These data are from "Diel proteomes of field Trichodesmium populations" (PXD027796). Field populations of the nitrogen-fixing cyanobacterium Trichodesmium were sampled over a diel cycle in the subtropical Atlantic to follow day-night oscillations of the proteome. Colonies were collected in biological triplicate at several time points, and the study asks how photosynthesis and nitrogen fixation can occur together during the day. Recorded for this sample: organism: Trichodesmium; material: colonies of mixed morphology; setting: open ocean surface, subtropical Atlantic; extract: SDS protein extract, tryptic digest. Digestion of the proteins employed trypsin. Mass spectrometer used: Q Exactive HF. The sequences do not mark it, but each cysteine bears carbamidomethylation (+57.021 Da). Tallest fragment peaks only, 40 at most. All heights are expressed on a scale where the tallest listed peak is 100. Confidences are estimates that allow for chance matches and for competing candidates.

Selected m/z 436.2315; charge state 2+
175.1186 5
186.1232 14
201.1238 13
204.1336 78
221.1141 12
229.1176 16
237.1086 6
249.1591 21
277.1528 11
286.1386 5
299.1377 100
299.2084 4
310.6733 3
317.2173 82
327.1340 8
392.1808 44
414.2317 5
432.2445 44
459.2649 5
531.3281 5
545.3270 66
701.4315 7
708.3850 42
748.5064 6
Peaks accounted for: y2-H2O at 186.1232; internal LD-CO at 201.1238; y2 at 204.1336; internal LD at 229.1176; internal YL-CO at 249.1591; internal YL at 277.1528; internal DLG at 286.1386; a2 at 299.1377; y3-H2O at 299.2084; y3 at 317.2173; b2 at 327.1340; internal YLD at 392.1808; y4-H2O at 414.2317; y4 at 432.2445; y5 at 545.3270; y6 at 708.3850
Peptide call: YYLDLGK, probability 0.99
Elemental formula: C42H62N8O12 | Monoisotopic mass: 870.4487 Da | Intensity explained: 92% | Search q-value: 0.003 | Precursor neutral mass: 870.448 Da | Order not shown by the fragments: G6-K7